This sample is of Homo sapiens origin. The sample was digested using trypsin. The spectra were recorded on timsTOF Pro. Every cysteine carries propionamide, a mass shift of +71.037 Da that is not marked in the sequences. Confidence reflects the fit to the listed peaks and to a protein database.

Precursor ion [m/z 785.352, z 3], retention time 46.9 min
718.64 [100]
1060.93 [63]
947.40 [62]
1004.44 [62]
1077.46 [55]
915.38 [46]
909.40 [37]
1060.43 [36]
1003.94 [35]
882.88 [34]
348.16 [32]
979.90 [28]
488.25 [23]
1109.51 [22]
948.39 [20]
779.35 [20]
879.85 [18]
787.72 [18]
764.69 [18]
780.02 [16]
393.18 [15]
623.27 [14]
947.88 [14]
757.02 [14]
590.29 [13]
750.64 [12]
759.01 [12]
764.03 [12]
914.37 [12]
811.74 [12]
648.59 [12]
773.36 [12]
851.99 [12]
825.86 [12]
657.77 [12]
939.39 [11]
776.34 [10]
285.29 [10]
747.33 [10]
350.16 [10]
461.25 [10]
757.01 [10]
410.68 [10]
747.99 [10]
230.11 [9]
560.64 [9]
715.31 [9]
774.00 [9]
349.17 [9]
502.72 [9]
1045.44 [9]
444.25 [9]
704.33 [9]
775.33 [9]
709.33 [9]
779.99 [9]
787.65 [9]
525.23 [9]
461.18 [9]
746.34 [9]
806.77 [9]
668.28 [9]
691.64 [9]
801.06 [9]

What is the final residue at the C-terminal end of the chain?
The residue is arginine (R).

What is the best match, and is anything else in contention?
SLM[Oxidation]LENTECHSIYEESPER (99%)

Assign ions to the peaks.
718.64 y17^3+, 947.40 y15^2+, 1004.44 y16^2+ 13C, 1077.46 y17^2+, 909.40 y7, 1003.94 y16^2+, 882.88 y14^2+, 348.16 b3, 488.25 y4, 1109.51 y9, 779.35 prec-H2O^3+, 623.27 b10^2+, 590.29 b5, 825.86 y13^2+, 657.77 b11-H2O^2+, 461.25 b4, 704.33 b6, 775.33 y12^2+, 746.34 y6